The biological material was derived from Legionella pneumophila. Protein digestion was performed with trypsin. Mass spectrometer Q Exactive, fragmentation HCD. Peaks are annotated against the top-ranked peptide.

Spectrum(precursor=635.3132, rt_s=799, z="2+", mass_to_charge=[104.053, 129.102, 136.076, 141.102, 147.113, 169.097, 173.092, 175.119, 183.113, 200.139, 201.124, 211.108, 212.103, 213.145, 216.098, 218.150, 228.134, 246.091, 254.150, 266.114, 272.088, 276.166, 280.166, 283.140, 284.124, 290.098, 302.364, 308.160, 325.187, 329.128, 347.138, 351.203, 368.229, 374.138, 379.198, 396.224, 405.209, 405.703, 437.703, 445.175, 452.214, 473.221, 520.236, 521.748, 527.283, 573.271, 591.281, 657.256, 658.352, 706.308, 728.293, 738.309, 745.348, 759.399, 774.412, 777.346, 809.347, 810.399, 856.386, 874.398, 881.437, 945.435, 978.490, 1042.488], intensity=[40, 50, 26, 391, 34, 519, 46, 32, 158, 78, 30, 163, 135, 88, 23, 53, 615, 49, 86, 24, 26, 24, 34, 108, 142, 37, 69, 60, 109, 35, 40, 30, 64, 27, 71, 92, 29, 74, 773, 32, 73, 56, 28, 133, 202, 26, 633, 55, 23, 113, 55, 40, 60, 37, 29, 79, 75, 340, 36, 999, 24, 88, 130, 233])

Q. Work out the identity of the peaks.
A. {"147.11": "y1 +K", "218.15": "y2 +A", "591.28": "y5 +PM[Oxidation]Q[Deamidated]", "706.31": "y6 +D", "777.35": "y7 +A", "874.40": "y8 +P", "437.70": "y8++", "945.44": "y9 +A", "473.22": "y9++", "1042.49": "y10 +P", "521.75": "y10++", "228.13": "b2 +LN", "325.19": "b3 +P", "396.22": "b4 +A", "129.10": "y1-H2O", "201.12": "y2-NH3", "527.28": "y5-CH4SO", "810.40": "y8-CH4SO", "856.39": "y8-H2O", "405.70": "y8-CH4SO++", "881.44": "y9-CH4SO", "978.49": "y10-CH4SO", "211.11": "b2-NH3", "308.16": "b3-NH3", "379.20": "b4-NH3", "200.14": "a2", "368.23": "a4", "141.10": "internal PA-CO", "169.10": "internal PA", "212.10": "internal NP", "283.14": "internal NPA", "284.12": "internal PAD", "374.14": "internal PM[Oxidation]Q[Deamidated]", "445.18": "internal PM[Oxidation]Q[Deamidated]A", "452.21": "internal PAPAD", "657.26": "internal PADPM[Oxidation]Q[Deamidated]", "104.05": "imm. M"}

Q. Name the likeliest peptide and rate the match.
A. {"LNPAPADPM[Oxidation]Q[Deamidated]AK": "98%"}

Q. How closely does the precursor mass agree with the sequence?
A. With a calculated m/z of 635.3108, the error comes to +3.7 ppm.

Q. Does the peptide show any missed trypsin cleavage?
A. The peptide contains none.

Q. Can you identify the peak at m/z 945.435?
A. Peak at m/z 945.435, assigned y9: the last 9 residues (APADPMQAK), charge 1+.

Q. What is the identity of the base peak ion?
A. The peak at m/z 874.398 is the ion y8, which here means the last 8 residues (PADPMQAK), charge 1+.